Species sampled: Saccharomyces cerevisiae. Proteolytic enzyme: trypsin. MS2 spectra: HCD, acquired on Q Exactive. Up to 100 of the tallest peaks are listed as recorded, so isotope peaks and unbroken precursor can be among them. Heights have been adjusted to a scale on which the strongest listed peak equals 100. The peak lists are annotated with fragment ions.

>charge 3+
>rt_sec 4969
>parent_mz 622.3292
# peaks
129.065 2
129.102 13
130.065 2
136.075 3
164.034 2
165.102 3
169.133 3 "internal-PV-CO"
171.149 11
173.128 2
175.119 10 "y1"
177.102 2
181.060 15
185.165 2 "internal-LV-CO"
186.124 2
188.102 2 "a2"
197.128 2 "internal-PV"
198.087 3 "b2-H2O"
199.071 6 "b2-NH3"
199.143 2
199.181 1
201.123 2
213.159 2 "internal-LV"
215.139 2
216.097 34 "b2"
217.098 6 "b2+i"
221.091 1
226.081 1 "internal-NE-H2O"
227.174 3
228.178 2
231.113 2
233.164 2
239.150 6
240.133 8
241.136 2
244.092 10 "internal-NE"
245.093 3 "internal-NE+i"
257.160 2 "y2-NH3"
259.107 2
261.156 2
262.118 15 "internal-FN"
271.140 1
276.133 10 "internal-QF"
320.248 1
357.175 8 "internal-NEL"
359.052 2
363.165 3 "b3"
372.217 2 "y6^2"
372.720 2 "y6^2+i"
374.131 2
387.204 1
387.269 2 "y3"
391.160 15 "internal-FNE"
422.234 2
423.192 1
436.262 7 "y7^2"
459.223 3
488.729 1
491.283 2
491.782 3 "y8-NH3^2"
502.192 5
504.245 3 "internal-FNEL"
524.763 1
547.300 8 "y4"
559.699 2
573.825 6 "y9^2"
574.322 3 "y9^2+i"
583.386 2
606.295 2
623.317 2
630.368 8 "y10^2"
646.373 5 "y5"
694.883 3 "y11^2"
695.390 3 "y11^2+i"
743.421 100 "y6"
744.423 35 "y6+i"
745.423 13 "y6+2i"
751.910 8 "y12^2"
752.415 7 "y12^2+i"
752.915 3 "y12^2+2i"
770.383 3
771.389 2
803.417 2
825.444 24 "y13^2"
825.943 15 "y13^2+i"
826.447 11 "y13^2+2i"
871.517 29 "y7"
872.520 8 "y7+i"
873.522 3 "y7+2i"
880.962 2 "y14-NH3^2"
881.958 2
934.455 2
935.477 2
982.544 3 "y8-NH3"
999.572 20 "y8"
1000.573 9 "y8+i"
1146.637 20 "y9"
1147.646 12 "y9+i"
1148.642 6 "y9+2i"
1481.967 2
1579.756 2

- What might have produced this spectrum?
  SQFNELFQKPVC[+57.0215]LVR
Match confidence: very high

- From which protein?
  Small ribosomal subunit protein mS29 (RSM23, Q01163), residues 113 to 127.

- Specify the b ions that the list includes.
  b2 and b3.